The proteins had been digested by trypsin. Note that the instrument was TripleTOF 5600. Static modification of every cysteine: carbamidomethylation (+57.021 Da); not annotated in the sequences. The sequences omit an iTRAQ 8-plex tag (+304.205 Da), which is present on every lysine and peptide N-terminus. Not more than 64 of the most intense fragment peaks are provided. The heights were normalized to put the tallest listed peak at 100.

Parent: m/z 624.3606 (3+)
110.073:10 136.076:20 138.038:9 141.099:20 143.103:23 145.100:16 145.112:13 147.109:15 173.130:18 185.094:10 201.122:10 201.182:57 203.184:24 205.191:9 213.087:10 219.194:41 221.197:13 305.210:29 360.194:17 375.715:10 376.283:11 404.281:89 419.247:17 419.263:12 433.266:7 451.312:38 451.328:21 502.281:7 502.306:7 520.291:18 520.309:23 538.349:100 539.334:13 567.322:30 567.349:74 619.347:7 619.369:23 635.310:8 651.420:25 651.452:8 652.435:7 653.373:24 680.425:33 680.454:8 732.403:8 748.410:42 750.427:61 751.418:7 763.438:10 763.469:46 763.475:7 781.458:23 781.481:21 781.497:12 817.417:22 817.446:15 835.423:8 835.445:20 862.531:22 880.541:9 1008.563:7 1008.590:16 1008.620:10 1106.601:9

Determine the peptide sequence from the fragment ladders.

Precursor m/z 624.3606, charge 3+, neutral mass 1870.060 Da.

y series, C-terminal end first, starting from the mass of water plus a proton (19.018):
y1 451.312: +432.294 = K(+304.21)
y2 538.349: +87.037 = S
y3 653.373: +115.024 = D
y4 750.427: +97.054 = P
The gap from the last y ion to the whole peptide (MH+) is 1120.64, which corresponds to a gap of unknown composition

The b series is read from the N-terminus and starts from a proton (1.007):
b1 404.281: +403.274 = V with the terminal +304.21
b2 567.349: +163.068 = Y
b3 680.425: +113.076 = L/I
b4 781.481: +101.056 = T
b5 880.541: +99.060 = V
b6 1008.590: +128.049 = Q

Across the two ladders, b 1008.590 to the complement of y 750.427: 113.06 = L/I

The peptide comes out as VYITVQLPDSK, calculated mass 1870.103 Da. The steps do not tell L from I, so the letters chosen there are not shown by the ladders.

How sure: 0.99
Annotation: 451.312 -> y(1); 538.349 -> y(2); 653.373 -> y(3); 750.427 -> y(4); 375.715 -> y(4)++; 404.281 -> b(1); 567.349 -> b(2); 680.425 -> b(3); 781.481 -> b(4); 880.541 -> b(5); 1008.590 -> b(6); 763.469 -> b(4)-H2O; 862.531 -> b(5)-H2O; 376.283 -> a(1); 652.435 -> a(3); 173.130 -> int. TV-CO; 201.122 -> int. TV; 213.087 -> int. PD; 136.076 -> immonium Y; 305.210 -> intact tag
Looks chimeric with: NTVESITGIISK/3 at m/z 624.03, with 619.369 -> b(3); 748.410 -> b(4); 835.445 -> b(5); 1106.601 -> b(8)